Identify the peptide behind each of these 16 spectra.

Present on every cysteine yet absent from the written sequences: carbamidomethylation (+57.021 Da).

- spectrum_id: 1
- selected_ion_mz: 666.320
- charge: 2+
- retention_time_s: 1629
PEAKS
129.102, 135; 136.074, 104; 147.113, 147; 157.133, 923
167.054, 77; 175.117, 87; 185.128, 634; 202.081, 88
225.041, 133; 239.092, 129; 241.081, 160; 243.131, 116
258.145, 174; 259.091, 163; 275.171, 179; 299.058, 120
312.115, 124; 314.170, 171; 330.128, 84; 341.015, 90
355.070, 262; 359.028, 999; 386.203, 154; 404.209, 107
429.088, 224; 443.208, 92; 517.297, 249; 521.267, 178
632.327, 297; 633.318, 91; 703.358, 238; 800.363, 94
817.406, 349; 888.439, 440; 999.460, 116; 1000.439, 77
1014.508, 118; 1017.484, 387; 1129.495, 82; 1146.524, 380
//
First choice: ALEEANADLEQK picked at isotope +1 (0.90)
Assigned peaks:
m/z 147.113: y1
m/z 275.171: y2
m/z 404.209: y3
m/z 517.297: y4
m/z 632.327: y5
m/z 703.358: y6
m/z 817.406: y7
m/z 888.439: y8
m/z 1017.484: y9
m/z 1146.524: y10
m/z 185.128: b2
m/z 314.170: b3
m/z 443.208: b4
m/z 129.102: y1-H2O
m/z 258.145: y2-NH3
m/z 386.203: y3-H2O
m/z 999.460: y9-H2O
m/z 1129.495: y10-NH3
m/z 157.133: a2
m/z 241.081: internal EE-H2O
m/z 243.131: internal LE
m/z 259.091: internal EE
m/z 330.128: internal EEA

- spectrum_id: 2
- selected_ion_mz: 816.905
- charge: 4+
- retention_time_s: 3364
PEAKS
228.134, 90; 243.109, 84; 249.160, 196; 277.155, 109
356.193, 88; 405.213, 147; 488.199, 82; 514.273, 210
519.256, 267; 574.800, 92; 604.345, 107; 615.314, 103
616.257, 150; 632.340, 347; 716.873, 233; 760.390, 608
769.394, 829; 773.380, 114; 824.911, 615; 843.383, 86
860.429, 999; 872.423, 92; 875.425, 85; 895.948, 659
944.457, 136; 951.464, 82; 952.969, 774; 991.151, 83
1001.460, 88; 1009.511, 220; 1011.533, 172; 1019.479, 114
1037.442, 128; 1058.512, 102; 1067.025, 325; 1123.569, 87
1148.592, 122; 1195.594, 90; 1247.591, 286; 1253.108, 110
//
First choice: IYQNIQDGSLDLNAAESGVQHKPSAPQ(+0.98)GGRL (0.85)
Assigned peaks:
m/z 1011.533: y10
m/z 1148.592: y11
m/z 574.800: y11²⁺
m/z 716.873: y14²⁺
m/z 824.911: y16²⁺
m/z 860.429: y17²⁺
m/z 895.948: y18²⁺
m/z 952.969: y19²⁺
m/z 1009.511: y20²⁺
m/z 1067.025: y21²⁺
m/z 1123.569: y22²⁺
m/z 1195.594: y24²⁺
m/z 1253.108: y25²⁺
m/z 277.155: b2
m/z 405.213: b3
m/z 519.256: b4
m/z 632.340: b5
m/z 760.390: b6
m/z 875.425: b7
m/z 1019.479: b9
m/z 1247.591: b11
m/z 769.394: y8-NH3
m/z 944.457: y19-NH3²⁺
m/z 1058.512: y21-NH3²⁺
m/z 615.314: b5-NH3
m/z 1001.460: b9-H2O
m/z 249.160: a2
m/z 228.134: internal NI
m/z 243.109: internal QN

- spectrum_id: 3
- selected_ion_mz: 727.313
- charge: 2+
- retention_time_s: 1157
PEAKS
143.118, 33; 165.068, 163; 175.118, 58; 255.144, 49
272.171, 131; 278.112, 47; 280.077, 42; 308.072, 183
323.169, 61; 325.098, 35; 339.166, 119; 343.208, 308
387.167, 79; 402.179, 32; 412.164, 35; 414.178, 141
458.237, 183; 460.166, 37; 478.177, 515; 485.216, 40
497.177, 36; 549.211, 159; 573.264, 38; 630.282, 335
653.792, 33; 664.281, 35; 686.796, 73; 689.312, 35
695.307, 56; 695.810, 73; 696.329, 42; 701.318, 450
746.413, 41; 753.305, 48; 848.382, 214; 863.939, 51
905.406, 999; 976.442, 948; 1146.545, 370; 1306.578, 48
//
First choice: M(+15.99)CK(+42.01)AGFAGDDAPR (0.98)
Assigned peaks:
m/z 175.118: y1
m/z 272.171: y2
m/z 343.208: y3
m/z 458.237: y4
m/z 573.264: y5
m/z 630.282: y6
m/z 701.318: y7
m/z 848.382: y8
m/z 905.406: y9
m/z 976.442: y10
m/z 1146.545: y11
m/z 1306.578: y12
m/z 653.792: y12²⁺
m/z 308.072: b2
m/z 478.177: b3
m/z 549.211: b4
m/z 753.305: b6
m/z 255.144: y2-NH3
m/z 414.178: b3-CH4SO
m/z 460.166: b3-H2O
m/z 485.216: b4-CH4SO
m/z 280.077: a2
m/z 695.307: parent-CH4SO²⁺
m/z 402.179: internal CK(+42.01)A
m/z 143.118: immonium K(ac)
m/z 695.810: parent-CH4SO²⁺+i

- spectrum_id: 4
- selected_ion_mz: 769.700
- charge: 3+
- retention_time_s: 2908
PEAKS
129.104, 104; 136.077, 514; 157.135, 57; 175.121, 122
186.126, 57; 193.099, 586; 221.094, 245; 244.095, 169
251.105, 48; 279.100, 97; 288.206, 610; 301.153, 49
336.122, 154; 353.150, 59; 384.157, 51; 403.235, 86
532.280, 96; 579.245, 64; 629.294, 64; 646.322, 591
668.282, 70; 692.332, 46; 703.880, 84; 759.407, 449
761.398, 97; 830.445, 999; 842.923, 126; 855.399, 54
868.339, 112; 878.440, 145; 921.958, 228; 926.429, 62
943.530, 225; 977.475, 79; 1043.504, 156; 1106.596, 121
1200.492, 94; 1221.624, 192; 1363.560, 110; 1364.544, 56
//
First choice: GYDQSAYDGKDYIALNEDLR picked at isotope +1 (0.90)
Assigned peaks:
m/z 175.121: y1
m/z 288.206: y2
m/z 403.235: y3
m/z 532.280: y4
m/z 646.322: y5
m/z 759.407: y6
m/z 830.445: y7
m/z 943.530: y8
m/z 1106.596: y9
m/z 1221.624: y10
m/z 703.880: y12²⁺
m/z 842.923: y14²⁺
m/z 878.440: y15²⁺
m/z 921.958: y16²⁺
m/z 1043.504: y18²⁺
m/z 221.094: b2
m/z 336.122: b3
m/z 1200.492: b11
m/z 1363.560: b12
m/z 629.294: y5-NH3
m/z 977.475: y17-NH3²⁺
m/z 193.099: a2
m/z 186.126: internal GK
m/z 244.095: internal DQ
m/z 251.105: internal YD-CO
m/z 279.100: internal YD
m/z 301.153: internal DGK
m/z 136.077: immonium Y

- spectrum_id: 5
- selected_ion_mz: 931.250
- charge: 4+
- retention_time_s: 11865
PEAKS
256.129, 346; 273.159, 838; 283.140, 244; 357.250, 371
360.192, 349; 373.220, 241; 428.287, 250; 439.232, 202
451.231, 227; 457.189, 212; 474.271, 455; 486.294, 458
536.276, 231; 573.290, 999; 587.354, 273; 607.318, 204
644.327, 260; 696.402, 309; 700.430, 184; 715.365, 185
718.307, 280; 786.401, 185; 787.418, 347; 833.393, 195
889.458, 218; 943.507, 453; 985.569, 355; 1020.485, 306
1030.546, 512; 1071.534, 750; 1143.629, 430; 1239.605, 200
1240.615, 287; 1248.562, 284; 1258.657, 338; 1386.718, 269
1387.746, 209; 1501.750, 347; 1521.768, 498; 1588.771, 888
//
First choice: ITGTYDLKSVLGQLGITKVFSNGADLSGVTEEAPLK (0.90)
Assigned peaks:
m/z 357.250: y3
m/z 428.287: y4
m/z 787.418: y7
m/z 943.507: y9
m/z 1030.546: y10
m/z 1143.629: y11
m/z 1258.657: y12
m/z 1386.718: y14
m/z 536.276: b5
m/z 985.569: b19-H2O²⁺

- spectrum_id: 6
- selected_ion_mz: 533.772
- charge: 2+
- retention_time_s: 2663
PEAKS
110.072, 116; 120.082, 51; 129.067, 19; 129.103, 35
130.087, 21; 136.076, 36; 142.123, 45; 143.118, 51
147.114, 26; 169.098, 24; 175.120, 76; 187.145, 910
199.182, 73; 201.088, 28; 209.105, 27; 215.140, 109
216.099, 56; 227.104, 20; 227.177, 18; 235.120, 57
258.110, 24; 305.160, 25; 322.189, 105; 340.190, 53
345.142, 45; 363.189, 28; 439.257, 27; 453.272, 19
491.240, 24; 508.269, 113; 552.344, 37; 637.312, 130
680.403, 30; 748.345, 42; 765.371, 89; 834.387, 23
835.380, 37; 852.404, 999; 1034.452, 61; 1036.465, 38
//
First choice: TISQEWFR (0.99)
Assigned peaks:
m/z 175.120: y1
m/z 322.189: y2
m/z 508.269: y3
m/z 637.312: y4
m/z 765.371: y5
m/z 852.404: y6
m/z 215.140: b2
m/z 305.160: y2-NH3
m/z 491.240: y3-NH3
m/z 748.345: y5-NH3
m/z 834.387: y6-H2O
m/z 835.380: y6-NH3
m/z 187.145: a2
m/z 216.099: internal SQ
m/z 258.110: internal QE
m/z 345.142: internal SQE
m/z 120.082: immonium F

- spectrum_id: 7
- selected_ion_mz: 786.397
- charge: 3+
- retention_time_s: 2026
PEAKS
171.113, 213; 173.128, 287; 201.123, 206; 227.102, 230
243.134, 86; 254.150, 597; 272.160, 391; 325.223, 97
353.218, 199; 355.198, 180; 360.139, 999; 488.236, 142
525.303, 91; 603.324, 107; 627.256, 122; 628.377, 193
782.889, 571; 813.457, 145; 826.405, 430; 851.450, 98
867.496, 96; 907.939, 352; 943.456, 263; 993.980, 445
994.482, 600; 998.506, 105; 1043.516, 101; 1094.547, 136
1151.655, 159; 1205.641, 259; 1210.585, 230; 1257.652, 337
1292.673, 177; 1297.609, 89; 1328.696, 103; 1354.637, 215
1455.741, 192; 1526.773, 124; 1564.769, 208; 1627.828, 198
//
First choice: GITVTAYSPLGSPDRPWAKPED (0.99)
Assigned peaks:
m/z 360.139: y3
m/z 488.236: y4
m/z 998.506: y8
m/z 1210.585: y10
m/z 1297.609: y11
m/z 1354.637: y12
m/z 1564.769: y14
m/z 782.889: y14²⁺
m/z 826.405: y15²⁺
m/z 907.939: y16²⁺
m/z 943.456: y17²⁺
m/z 993.980: y18²⁺
m/z 1043.516: y19²⁺
m/z 171.113: b2
m/z 272.160: b3
m/z 254.150: b3-H2O
m/z 353.218: b4-H2O
m/z 525.303: b6-H2O
m/z 173.128: internal TV-CO
m/z 201.123: internal TV
m/z 227.102: internal PE
m/z 355.198: internal KPE
m/z 994.482: y18²⁺+i

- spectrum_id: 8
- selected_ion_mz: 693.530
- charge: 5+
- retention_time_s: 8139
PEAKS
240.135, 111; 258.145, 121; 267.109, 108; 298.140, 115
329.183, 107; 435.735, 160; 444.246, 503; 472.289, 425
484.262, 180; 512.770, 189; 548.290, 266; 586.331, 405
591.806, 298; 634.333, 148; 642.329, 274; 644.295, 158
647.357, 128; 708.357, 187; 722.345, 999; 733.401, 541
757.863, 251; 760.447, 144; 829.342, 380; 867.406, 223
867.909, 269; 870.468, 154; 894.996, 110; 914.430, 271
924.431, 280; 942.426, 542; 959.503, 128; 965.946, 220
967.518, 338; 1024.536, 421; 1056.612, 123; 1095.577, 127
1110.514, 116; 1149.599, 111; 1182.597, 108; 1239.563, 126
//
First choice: LTEGLHGFHVHEFGDNTAGCTSAGPHFNPLSR picked at isotope +1 (0.90)
Assigned peaks:
m/z 472.289: y4
m/z 586.331: y5
m/z 733.401: y6
m/z 870.468: y7
m/z 435.735: y7²⁺
m/z 967.518: y8
m/z 484.262: y8²⁺
m/z 1024.536: y9
m/z 512.770: y9²⁺
m/z 1095.577: y10
m/z 548.290: y10²⁺
m/z 1182.597: y11
m/z 591.806: y11²⁺
m/z 642.329: y12²⁺
m/z 722.345: y13²⁺
m/z 942.426: y18-H2O²⁺
m/z 1239.563: b24-H2O²⁺
m/z 267.109: internal HE

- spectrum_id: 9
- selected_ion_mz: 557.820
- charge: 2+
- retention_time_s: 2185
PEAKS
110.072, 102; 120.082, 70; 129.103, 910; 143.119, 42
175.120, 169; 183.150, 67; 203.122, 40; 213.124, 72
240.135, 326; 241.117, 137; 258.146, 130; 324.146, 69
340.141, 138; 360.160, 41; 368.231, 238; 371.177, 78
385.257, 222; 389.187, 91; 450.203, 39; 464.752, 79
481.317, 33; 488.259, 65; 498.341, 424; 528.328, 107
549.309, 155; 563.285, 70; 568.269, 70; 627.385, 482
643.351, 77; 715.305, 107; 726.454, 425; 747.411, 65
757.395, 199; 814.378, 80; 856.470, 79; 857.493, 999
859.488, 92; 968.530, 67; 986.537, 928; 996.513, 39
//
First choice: KEMVELPLR (0.99)
Assigned peaks:
m/z 175.120: y1
m/z 385.257: y3
m/z 498.341: y4
m/z 627.385: y5
m/z 726.454: y6
m/z 857.493: y7
m/z 986.537: y8
m/z 258.146: b2
m/z 389.187: b3
m/z 488.259: b4
m/z 368.231: y3-NH3
m/z 481.317: y4-NH3
m/z 968.530: y8-H2O
m/z 240.135: b2-H2O
m/z 241.117: b2-NH3
m/z 371.177: b3-H2O
m/z 549.309: parent-NH3²⁺
m/z 360.160: internal EMV

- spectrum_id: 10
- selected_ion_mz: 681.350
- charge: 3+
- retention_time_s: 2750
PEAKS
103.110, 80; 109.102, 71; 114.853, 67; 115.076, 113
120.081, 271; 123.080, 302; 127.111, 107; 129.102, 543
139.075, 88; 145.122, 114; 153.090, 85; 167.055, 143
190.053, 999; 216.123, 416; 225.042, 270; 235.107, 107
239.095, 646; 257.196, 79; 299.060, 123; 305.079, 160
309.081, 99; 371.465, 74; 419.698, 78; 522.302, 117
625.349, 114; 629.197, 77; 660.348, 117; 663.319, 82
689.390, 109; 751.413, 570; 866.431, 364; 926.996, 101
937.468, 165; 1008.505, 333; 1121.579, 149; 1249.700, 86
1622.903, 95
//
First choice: (+42.01)-M(+15.99)DFNVKKLAADAGTFLSR (0.99)
Assigned peaks:
m/z 522.302: y4
m/z 751.413: y7
m/z 866.431: y8
m/z 937.468: y9
m/z 1008.505: y10
m/z 1121.579: y11
m/z 1249.700: y12
m/z 625.349: y12²⁺
m/z 689.390: y13²⁺
m/z 926.996: y17²⁺
m/z 190.053: b1
m/z 305.079: b2
m/z 257.196: internal KK
m/z 120.081: immonium F

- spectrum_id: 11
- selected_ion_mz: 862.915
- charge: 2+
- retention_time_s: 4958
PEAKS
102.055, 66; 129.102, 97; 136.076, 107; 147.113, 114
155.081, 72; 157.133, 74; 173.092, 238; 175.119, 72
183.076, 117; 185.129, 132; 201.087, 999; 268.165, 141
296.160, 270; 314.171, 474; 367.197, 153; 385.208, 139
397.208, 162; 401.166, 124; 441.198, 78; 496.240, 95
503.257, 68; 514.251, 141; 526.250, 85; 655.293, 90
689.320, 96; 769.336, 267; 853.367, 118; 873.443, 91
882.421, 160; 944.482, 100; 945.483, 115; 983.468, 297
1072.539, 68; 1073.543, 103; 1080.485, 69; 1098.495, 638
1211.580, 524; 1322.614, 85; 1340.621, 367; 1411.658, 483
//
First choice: EAIAELDTLNEESYK (0.99)
Assigned peaks:
m/z 147.113: y1
m/z 397.208: y3
m/z 526.250: y4
m/z 655.293: y5
m/z 769.336: y6
m/z 882.421: y7
m/z 983.468: y8
m/z 1098.495: y9
m/z 1211.580: y10
m/z 1340.621: y11
m/z 1411.658: y12
m/z 201.087: b2
m/z 314.171: b3
m/z 385.208: b4
m/z 514.251: b5
m/z 129.102: y1-H2O
m/z 1080.485: y9-H2O
m/z 1322.614: y11-H2O
m/z 183.076: b2-H2O
m/z 296.160: b3-H2O
m/z 367.197: b4-H2O
m/z 496.240: b5-H2O
m/z 102.055: a1
m/z 173.092: a2
m/z 157.133: internal AI-CO
m/z 185.129: internal AI
m/z 136.076: immonium Y

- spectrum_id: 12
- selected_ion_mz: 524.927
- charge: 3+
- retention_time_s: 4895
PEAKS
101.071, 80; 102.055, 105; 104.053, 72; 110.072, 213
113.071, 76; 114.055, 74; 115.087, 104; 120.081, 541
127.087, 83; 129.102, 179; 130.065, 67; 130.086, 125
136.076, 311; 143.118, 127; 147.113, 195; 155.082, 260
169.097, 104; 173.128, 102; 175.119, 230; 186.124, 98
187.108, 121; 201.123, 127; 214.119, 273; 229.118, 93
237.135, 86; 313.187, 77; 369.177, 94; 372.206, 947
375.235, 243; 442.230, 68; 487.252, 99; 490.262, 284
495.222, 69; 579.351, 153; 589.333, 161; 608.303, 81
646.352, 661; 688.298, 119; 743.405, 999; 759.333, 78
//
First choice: VNVEMDAAPGVDLSR (0.99)
Assigned peaks:
m/z 175.119: y1
m/z 375.235: y3
m/z 490.262: y4
m/z 589.333: y5
m/z 646.352: y6
m/z 743.405: y7
m/z 372.206: y7²⁺
m/z 214.119: b2
m/z 313.187: b3
m/z 442.230: b4
m/z 688.298: b6
m/z 759.333: b7
m/z 186.124: a2
m/z 127.087: internal PG-CO
m/z 155.082: internal PG
m/z 169.097: internal AP
m/z 173.128: internal LS-CO
m/z 201.123: internal LS
m/z 229.118: internal VE
m/z 369.177: internal PGVD
m/z 102.055: immonium E
m/z 104.053: immonium M

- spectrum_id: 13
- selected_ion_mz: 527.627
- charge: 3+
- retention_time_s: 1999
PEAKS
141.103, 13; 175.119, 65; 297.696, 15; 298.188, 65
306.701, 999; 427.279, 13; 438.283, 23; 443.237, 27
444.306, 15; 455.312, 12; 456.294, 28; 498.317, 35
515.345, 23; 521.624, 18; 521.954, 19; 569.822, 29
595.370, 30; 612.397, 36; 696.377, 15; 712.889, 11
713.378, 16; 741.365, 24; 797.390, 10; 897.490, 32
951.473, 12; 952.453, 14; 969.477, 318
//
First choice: ATNRPNSIDPALRR (0.90)
Assigned peaks:
m/z 175.119: y1
m/z 444.306: y3
m/z 515.345: y4
m/z 612.397: y5
m/z 306.701: y5²⁺
m/z 569.822: y10²⁺
m/z 443.237: b4
m/z 741.365: b7
m/z 969.477: b9
m/z 427.279: y3-NH3
m/z 498.317: y4-NH3
m/z 595.370: y5-NH3
m/z 298.188: y5-NH3²⁺
m/z 696.377: y12-NH3²⁺
m/z 951.473: b9-H2O
m/z 952.453: b9-NH3
m/z 521.624: parent-H2O³⁺
m/z 521.954: parent-NH3³⁺
m/z 438.283: internal PALR

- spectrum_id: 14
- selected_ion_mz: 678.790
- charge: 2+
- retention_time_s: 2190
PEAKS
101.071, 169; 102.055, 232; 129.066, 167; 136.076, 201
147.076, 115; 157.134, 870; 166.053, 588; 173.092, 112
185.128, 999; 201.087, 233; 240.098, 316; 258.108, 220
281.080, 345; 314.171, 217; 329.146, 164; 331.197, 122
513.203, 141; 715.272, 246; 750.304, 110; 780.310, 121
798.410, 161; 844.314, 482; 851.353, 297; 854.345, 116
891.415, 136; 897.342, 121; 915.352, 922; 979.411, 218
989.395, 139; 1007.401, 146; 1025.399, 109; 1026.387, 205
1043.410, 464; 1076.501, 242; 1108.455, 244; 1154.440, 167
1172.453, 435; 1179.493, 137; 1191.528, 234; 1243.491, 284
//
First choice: LAEQAERYDDM(+15.99) (0.99)
Assigned peaks:
m/z 166.053: y1
m/z 281.080: y2
m/z 715.272: y5
m/z 844.314: y6
m/z 915.352: y7
m/z 1043.410: y8
m/z 1172.453: y9
m/z 1243.491: y10
m/z 185.128: b2
m/z 314.171: b3
m/z 798.410: b7
m/z 1076.501: b9
m/z 1191.528: b10
m/z 851.353: y7-CH4SO
m/z 897.342: y7-H2O
m/z 979.411: y8-CH4SO
m/z 1025.399: y8-H2O
m/z 1026.387: y8-NH3
m/z 513.203: y8-H2O²⁺
m/z 1108.455: y9-CH4SO
m/z 1154.440: y9-H2O
m/z 1179.493: y10-CH4SO
m/z 157.134: a2
m/z 173.092: internal AE-CO
m/z 201.087: internal AE
m/z 240.098: internal EQ-H2O
m/z 258.108: internal EQ
m/z 329.146: internal AEQ
m/z 101.071: immonium Q
m/z 102.055: immonium E
m/z 136.076: immonium Y

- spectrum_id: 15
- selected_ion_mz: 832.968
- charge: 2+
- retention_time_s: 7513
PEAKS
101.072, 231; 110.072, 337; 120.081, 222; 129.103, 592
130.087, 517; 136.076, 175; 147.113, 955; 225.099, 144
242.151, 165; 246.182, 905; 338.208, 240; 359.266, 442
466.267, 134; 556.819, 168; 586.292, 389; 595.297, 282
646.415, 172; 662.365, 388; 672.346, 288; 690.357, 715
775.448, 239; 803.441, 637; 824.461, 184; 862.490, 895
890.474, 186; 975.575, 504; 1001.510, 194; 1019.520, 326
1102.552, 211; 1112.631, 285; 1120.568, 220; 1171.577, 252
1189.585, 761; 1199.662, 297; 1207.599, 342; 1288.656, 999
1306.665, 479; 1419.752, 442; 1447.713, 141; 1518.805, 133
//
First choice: (-17.03)-QLLQSHISETSVIVK (0.99)
Assigned peaks:
m/z 147.113: y1
m/z 246.182: y2
m/z 359.266: y3
m/z 646.415: y6
m/z 862.490: y8
m/z 975.575: y9
m/z 1112.631: y10
m/z 556.819: y10²⁺
m/z 1199.662: y11
m/z 338.208: b3
m/z 466.267: b4
m/z 690.357: b6
m/z 803.441: b7
m/z 890.474: b8
m/z 1019.520: b9
m/z 1120.568: b10
m/z 1207.599: b11
m/z 1306.665: b12
m/z 1419.752: b13
m/z 129.103: y1-H2O
m/z 130.087: y1-NH3
m/z 672.346: b6-H2O
m/z 1001.510: b9-H2O
m/z 1102.552: b10-H2O
m/z 1189.585: b11-H2O
m/z 595.297: b11-H2O²⁺
m/z 1288.656: b12-H2O
m/z 662.365: a6
m/z 775.448: a7
m/z 225.099: internal SH
m/z 242.151: internal LQ
m/z 101.072: immonium Q
m/z 110.072: immonium H

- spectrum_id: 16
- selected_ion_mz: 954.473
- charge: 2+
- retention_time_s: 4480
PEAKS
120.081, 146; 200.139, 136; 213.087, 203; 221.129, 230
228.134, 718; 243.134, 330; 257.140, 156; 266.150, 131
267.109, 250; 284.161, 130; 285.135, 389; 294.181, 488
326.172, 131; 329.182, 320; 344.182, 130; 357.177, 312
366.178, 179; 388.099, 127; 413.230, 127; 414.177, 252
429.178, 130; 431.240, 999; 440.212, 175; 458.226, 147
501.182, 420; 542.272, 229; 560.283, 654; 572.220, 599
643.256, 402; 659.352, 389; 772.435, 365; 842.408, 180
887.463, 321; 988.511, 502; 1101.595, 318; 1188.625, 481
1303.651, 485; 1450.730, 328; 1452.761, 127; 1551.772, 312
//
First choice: GGLETFDSLTDLVEHFK (0.99)
Assigned peaks:
m/z 294.181: y2
m/z 431.240: y3
m/z 560.283: y4
m/z 659.352: y5
m/z 772.435: y6
m/z 887.463: y7
m/z 988.511: y8
m/z 1101.595: y9
m/z 1188.625: y10
m/z 1303.651: y11
m/z 1450.730: y12
m/z 1551.772: y13
m/z 228.134: b3
m/z 357.177: b4
m/z 458.226: b5
m/z 413.230: y3-H2O
m/z 542.272: y4-H2O
m/z 440.212: b5-H2O
m/z 200.139: a3
m/z 329.182: a4
m/z 243.134: internal LE
m/z 257.140: internal HF-CO
m/z 267.109: internal EH
m/z 285.135: internal HF
m/z 326.172: internal LET-H2O
m/z 344.182: internal LET
m/z 366.178: internal VEH
m/z 414.177: internal EHF
m/z 120.081: immonium F

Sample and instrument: Source organism: Homo sapiens. The fragmentation method was HCD.